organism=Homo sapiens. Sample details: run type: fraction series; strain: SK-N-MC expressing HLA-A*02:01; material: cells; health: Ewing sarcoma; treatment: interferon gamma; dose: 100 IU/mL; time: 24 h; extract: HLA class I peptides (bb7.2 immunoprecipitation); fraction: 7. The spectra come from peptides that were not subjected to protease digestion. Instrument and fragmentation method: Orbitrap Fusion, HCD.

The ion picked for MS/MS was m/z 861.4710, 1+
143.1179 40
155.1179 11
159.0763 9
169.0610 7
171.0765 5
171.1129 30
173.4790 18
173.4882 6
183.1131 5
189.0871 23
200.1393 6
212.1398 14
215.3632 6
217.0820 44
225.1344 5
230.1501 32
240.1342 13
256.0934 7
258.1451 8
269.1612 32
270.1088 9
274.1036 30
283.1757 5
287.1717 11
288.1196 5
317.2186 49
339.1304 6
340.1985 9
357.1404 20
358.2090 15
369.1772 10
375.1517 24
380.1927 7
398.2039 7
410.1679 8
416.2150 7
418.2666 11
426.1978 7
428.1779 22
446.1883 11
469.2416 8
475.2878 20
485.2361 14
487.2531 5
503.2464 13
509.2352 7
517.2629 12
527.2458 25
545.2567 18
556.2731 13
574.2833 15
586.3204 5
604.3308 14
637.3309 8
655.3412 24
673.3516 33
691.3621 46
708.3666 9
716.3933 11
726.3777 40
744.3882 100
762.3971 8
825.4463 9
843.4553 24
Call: AVSEGTKAV
Confidence in the match: 0.99
Monoisotopic mass: 860.4603 Da; Bond coverage: 7 of 8; Neutral mass: 860.464 Da; Order not shown by the fragments: A1-V2
What each peak is:
a2: 143.1179
int GT: 159.0763
b2: 171.1129
int SE-CO: 189.0871
int KA: 200.1393
int SE: 217.0820
a3: 230.1501
int SEG-H2O: 256.0934
b3: 258.1451
int GTK-H2O: 269.1612
int EGT-H2O: 270.1088
int SEG: 274.1036
int GTK: 287.1717
int EGT: 288.1196
y3: 317.2186
int GTKA: 358.2090
b4-H2O: 369.1772
int SEGT: 375.1517
int EGTK: 416.2150
y4: 418.2666
b5-H2O: 426.1978
y5: 475.2878
a6: 517.2629
b6-H2O: 527.2458
b6: 545.2567
y6-H2O: 586.3204
y6: 604.3308
b7-H2O: 655.3412
b7: 673.3516
y7: 691.3621
a8: 716.3933
b8-H2O: 726.3777
b8: 744.3882
parent-H2O: 843.4553